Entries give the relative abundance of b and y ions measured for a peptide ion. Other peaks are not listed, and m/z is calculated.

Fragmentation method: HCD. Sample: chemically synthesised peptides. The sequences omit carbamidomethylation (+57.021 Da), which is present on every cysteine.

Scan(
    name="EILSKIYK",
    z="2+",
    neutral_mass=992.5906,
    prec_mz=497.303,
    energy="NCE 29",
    masses=np.array([147.113, 243.134, 310.176, 319.697, 356.218, 376.239, 423.260, 432.781, 551.355, 638.387, 684.429, 751.471, 847.492, 864.555]),
    heights=np.array([0.25, 0.25, 0.24, 0.07, 0.02, 0.34, 0.16, 0.10, 0.14, 0.66, 0.03, 1.00, 0.04, 0.03]),
    label=["y1", "b2", "y2", "y5^2+", "b3", "y6^2+", "y3", "y7^2+", "y4", "y5", "b6", "y6", "b7", "y7"]
)

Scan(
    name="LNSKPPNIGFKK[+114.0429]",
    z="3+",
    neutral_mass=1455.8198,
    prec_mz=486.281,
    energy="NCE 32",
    masses=np.array([228.134, 261.156, 268.663, 315.166, 376.208, 389.251, 443.261, 459.264, 507.790, 536.319, 540.314, 571.838, 593.341, 598.843, 615.354, 637.367, 672.375, 706.425, 751.410, 820.468, 917.520, 1014.573]),
    heights=np.array([0.14, 0.15, 0.02, 0.03, 0.01, 0.13, 0.01, 0.09, 1.00, 0.19, 0.03, 0.08, 0.31, 0.02, 0.10, 0.03, 0.15, 0.10, 0.10, 0.07, 0.19, 0.62]),
    label=["b2", "y1", "y3^2+", "b3", "b7^2+", "y2", "b4", "y7^2+", "y8^2+", "y3", "b5", "y9^2+", "y4", "b11^2+", "y10^2+", "b6", "y11^2+", "y5", "b7", "y6", "y7", "y8"]
)

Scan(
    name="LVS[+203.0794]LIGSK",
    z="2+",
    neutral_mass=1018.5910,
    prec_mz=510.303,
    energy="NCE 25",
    masses=np.array([147.113, 213.160, 234.145, 291.166, 404.250, 517.334, 807.446, 906.514]),
    heights=np.array([0.02, 1.00, 0.03, 0.59, 0.42, 0.26, 0.41, 0.02]),
    label=["y1", "b2", "y2", "y3", "y4", "y5", "y6", "y7"]
)

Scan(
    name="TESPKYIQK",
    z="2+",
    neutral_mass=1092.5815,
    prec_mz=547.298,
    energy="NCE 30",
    masses=np.array([147.113, 231.098, 275.171, 318.130, 388.255, 388.737, 432.253, 496.774, 551.319, 679.414, 706.341, 776.466, 819.425, 863.499, 947.483, 992.541]),
    heights=np.array([0.28, 0.77, 0.10, 0.23, 0.04, 0.15, 1.00, 0.12, 0.11, 0.06, 0.09, 0.54, 0.17, 0.63, 0.13, 0.03]),
    label=["y1", "b2", "y2", "b3", "y3", "y6^2+", "y7^2+", "y8^2+", "y4", "y5", "b6", "y6", "b7", "y7", "b8", "y8"]
)

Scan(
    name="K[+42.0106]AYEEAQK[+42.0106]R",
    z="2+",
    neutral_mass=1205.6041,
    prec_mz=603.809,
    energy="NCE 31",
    masses=np.array([175.119, 242.150, 345.224, 405.213, 473.283, 483.238, 534.256, 544.320, 663.298, 673.363, 734.336, 802.405, 965.469, 1036.506]),
    heights=np.array([0.08, 0.47, 0.09, 0.28, 0.12, 0.02, 0.04, 0.31, 0.02, 0.38, 0.01, 0.43, 1.00, 0.32]),
    label=["y1", "b2", "y2", "b3", "y3", "y7^2+", "b4", "y4", "b5", "y5", "b6", "y6", "y7", "y8"]
)

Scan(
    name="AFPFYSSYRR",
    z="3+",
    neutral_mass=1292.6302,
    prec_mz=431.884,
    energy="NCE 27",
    masses=np.array([175.119, 219.113, 334.677, 416.209, 489.743, 538.270, 668.347, 831.411]),
    heights=np.array([0.04, 0.05, 0.02, 0.16, 0.32, 1.00, 0.01, 0.02]),
    label=["y1", "b2", "y5^2+", "y6^2+", "y7^2+", "y8^2+", "y5", "y6"]
)

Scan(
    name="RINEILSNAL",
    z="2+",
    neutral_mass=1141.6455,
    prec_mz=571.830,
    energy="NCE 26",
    masses=np.array([132.102, 203.139, 313.685, 317.182, 370.227, 384.235, 404.214, 413.743, 470.764, 506.283, 513.278, 517.298, 626.362, 739.446, 826.478, 940.521, 1011.558]),
    heights=np.array([0.19, 0.29, 0.12, 0.05, 0.32, 0.04, 0.09, 0.08, 0.07, 1.00, 0.20, 0.05, 0.76, 0.98, 0.38, 0.75, 0.36]),
    label=["y1", "y2", "b5^2+", "y3", "b6^2+", "b3", "y4", "b7^2+", "b8^2+", "b9^2+", "b4", "y5", "b5", "b6", "b7", "b8", "b9"]
)

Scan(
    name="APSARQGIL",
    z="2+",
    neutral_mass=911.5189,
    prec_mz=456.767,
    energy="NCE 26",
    masses=np.array([132.102, 169.097, 245.186, 256.129, 334.677, 372.722, 391.219, 421.248, 483.267, 586.367, 611.326, 657.404, 668.347, 744.436, 781.432, 841.489]),
    heights=np.array([0.12, 0.12, 0.02, 0.03, 0.04, 0.01, 0.19, 1.00, 0.02, 0.04, 0.02, 0.08, 0.10, 0.51, 0.15, 0.07]),
    label=["y1", "b2", "y2", "b3", "b7^2+", "y7^2+", "b8^2+", "y8^2+", "b5", "y5", "b6", "y6", "b7", "y7", "b8", "y8"]
)

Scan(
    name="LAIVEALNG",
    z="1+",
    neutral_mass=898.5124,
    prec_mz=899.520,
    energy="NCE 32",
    masses=np.array([185.128, 190.082, 298.213, 303.166, 374.203, 397.281, 503.246, 526.324, 597.361, 602.314, 710.445]),
    heights=np.array([0.48, 0.17, 1.00, 0.09, 0.04, 0.24, 0.05, 0.44, 0.84, 0.03, 0.06]),
    label=["b2", "y2", "b3", "y3", "y4", "b4", "y5", "b5", "b6", "y6", "b7"]
)